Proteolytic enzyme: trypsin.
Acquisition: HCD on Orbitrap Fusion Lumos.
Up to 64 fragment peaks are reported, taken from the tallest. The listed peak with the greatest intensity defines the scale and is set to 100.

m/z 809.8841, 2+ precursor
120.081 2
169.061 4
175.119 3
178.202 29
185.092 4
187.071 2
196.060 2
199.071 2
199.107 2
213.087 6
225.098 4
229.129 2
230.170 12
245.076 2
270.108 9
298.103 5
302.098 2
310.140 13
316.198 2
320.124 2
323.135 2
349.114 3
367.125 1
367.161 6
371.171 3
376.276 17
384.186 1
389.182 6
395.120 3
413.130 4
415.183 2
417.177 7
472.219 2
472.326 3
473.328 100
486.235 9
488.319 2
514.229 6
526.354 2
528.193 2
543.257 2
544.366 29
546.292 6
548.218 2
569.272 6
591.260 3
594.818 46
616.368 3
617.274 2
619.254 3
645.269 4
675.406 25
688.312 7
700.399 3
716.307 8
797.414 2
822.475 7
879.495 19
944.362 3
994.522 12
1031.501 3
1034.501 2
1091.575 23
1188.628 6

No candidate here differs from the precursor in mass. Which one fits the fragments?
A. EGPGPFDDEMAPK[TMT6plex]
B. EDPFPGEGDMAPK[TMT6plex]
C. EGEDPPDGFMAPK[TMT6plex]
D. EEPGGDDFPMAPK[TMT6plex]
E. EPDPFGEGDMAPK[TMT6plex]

Option C.

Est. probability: 0.99
Annotated peaks:
y1 376.276
y2 473.328
y3 544.366
y4 675.406
y5 822.475
y6 879.495
y7 994.522
y8 1091.575
y8^2+ 546.292
y9 1188.628
y9^2+ 594.818
b2 187.071
b5 528.193
b9 944.362
y3-H2O 526.354
b2-H2O 169.061
b3-H2O 298.103
b4-H2O 413.130
int(DP-CO) 185.092
int(DP) 213.087
int(ED) 245.076
int(PDG) 270.108
int(GED) 302.098
int(DPP) 310.140
int(DGF) 320.124
int(PPDG) 367.161
int(PDGF) 417.177
int(PPDGF) 514.229
int(PDGFM) 548.218
int(PDGFMA) 619.254
int(PPDGFM) 645.269
immonium F 120.081
cleaved tag 230.170